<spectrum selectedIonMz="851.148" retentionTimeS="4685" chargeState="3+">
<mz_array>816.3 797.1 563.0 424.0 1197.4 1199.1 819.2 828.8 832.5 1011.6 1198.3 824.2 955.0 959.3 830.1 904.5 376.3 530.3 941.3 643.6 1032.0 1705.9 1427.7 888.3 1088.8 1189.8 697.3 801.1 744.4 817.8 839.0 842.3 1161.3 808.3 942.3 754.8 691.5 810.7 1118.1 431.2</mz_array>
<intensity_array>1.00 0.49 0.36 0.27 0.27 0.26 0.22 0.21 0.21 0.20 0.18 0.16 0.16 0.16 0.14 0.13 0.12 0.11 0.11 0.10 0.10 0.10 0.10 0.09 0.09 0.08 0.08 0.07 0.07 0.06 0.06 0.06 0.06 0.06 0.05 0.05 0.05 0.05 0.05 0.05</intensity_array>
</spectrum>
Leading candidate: [+229.1629]-SNVLTGSAPQQDYDK[+229.1629]LK[+229.1629]
Conf.: 0.99
Explained intensity: 51%
Bonds covered: 11 of 16
Protein match: Zinc finger protein 532 (ZNF532, Q9HCE3)
Protein positions: 161-177
Protein's organism: Homo sapiens
Observed mass: 2550.422 Da
Order not shown by the fragments: G6-S7, P9-D12, Y13-D14
Fragment assignments: [(376.3, "y1"), (424.0, "y3^2"), (431.2, "b2"), (530.3, "b3"), (563.0, "y5^2"), (643.6, "b4"), (744.4, "b5"), (797.1, "y9^2"), (828.8, "y3-H2O"), (832.5, "y10^2"), (888.3, "b7"), (904.5, "y12^2"), (955.0, "y13^2"), (959.3, "b8"), (1011.6, "y14^2"), (1032.0, "b15^2"), (1088.8, "b16^2"), (1118.1, "y16^2"), (1427.7, "b12"), (1705.9, "b14")]

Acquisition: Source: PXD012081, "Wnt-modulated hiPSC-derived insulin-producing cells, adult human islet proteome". Sample from Homo sapiens. Experimental condition: run type: fraction series; material: hiPSC-derived pancreatic endocrine cells and adult pancreatic islets (mixed in TMT pool); extract: basic pH reversed-phase peptide fraction. The proteins had been digested by trypsin. The mass spectrometer used was Orbitrap Fusion, with CID as the fragmentation method. Expect fragment mass errors of up to 0.5 m/z.